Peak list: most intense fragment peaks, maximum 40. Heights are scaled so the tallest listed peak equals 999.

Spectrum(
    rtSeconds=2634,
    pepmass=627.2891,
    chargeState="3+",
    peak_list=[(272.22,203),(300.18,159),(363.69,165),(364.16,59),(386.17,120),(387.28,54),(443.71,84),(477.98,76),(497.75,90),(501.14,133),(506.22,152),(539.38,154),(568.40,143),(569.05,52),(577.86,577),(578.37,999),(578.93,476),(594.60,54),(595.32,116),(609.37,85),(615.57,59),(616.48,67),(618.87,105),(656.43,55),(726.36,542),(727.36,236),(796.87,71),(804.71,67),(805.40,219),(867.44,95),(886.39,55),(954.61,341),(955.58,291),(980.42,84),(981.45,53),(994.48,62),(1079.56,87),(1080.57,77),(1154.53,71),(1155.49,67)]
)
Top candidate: [+304.2071]-YAPDENC[+57.0215]PDQNPR [very high]
PTMs: a TMTpro tag on the N-terminus and carbamidomethylation on C7
Elemental formula: C72[13C]7H119N21[15N]2O28S
Theoretical neutral mass: 1878.8491 Da
Precursor mass error: -1.9 ppm
Share of listed intensity explained: 38%
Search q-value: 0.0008
Protein: Cell surface hyaluronidase CEMIP2 (CEMIP2, Q9UHN6)
Protein positions: 107-119
Organism: Homo sapiens
Neutral mass: 1878.845 Da
Peaks accounted for: 272.22 is y2, 363.69 is y6^2, 386.17 is y3, 443.71 is y7^2, 497.75 is b6^2, 501.14 is y8^2, 539.38 is b2, 569.05 is b7-H2O^2, 577.86 is b7^2, 726.36 is y6, 727.36 is y6+i, 886.39 is y7, 994.48 is b6, 1154.53 is b7

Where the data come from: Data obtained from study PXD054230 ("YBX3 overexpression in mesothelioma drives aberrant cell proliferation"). Material from Homo sapiens was analysed. Sample conditions: material: cultured cells; extract: OOPS interface (RNA-bound proteins); mixed conditions: mesothelioma patient-derived cell lines 7T, 8T, 13T and healthy primary control cells. enzyme=trypsin. Fragment spectra were generated by CID and measured on Orbitrap Fusion Lumos. Fragment masses are of low resolution, good to about 0.5 m/z.